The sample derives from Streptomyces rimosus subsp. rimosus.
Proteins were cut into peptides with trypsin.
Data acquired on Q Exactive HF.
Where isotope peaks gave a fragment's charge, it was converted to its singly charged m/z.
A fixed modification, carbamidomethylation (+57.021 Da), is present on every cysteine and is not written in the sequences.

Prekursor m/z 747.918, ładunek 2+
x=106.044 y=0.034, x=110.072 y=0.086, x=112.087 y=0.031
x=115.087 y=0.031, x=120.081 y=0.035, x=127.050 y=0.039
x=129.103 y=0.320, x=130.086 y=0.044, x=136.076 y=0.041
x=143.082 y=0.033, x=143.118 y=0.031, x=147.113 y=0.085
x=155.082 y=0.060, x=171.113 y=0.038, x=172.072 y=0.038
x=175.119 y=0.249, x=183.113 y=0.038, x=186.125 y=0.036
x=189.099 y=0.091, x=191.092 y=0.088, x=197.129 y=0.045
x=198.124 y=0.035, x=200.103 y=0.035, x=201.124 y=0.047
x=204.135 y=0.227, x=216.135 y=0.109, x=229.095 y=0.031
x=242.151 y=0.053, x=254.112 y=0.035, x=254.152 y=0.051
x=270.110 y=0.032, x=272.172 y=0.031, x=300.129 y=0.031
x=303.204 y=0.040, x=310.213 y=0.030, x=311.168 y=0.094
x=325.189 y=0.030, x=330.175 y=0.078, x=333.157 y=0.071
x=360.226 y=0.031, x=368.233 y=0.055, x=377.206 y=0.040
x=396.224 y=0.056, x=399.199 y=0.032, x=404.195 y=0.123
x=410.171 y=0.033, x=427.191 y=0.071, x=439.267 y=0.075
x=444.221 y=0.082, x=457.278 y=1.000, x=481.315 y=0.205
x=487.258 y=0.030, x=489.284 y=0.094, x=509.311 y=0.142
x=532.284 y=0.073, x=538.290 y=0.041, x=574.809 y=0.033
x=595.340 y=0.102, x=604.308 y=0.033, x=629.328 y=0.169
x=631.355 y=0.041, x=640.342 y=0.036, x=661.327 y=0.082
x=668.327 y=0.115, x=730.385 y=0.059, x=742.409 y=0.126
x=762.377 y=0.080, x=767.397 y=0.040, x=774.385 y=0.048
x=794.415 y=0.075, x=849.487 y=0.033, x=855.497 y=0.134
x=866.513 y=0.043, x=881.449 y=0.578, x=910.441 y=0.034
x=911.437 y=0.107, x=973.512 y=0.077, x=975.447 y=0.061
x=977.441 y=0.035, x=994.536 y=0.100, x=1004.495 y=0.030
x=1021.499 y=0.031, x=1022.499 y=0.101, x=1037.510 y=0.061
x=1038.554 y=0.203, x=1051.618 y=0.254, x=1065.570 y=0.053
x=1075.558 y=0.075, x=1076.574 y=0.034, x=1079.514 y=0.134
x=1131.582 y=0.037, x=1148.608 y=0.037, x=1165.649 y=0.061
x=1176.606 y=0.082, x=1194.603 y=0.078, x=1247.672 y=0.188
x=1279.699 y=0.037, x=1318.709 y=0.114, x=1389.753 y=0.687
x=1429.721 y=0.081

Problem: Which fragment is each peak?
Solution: y1 +K 147.113 | y2 +G 204.135 | y3 +V 303.204 | y4 +G 360.226 | y5 +P 457.278 | y7 +GD 629.328 | y8 +L 742.409 | y9 +L 855.497 | y11 +PV 1051.618 | y12 +N 1165.649 | y13 +N 1279.699 | b2 +SK 216.135 | b3 +N 330.175 | b4 +N 444.221 | b6 +PV 640.342 | b8 +LL 866.513 | b10 +GD 1038.554 | y1-H2O 129.103 | y1-NH3 130.086 | y2-H2O 186.125 | y13-H2O 2+ 631.355 | b2-H2O 198.124 | b4-NH3 427.191 | b8-NH3 849.487 | int. PGV 254.152 | int. GDP 270.110 | int. PVL 310.213

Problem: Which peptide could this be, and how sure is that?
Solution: SKNNPVLLGDPGVGK
Certainty: 99%

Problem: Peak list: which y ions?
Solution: y1, y2, y3, y4, y5, y7, y8, y9, y11, y12 and y13.

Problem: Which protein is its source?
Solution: ATP-dependent Clp protease ATP-binding subunit ClpC (clpC1, A0ABY3YVF4), residues 226 to 240.

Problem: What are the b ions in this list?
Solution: b2, b3, b4, b6, b8 and b10.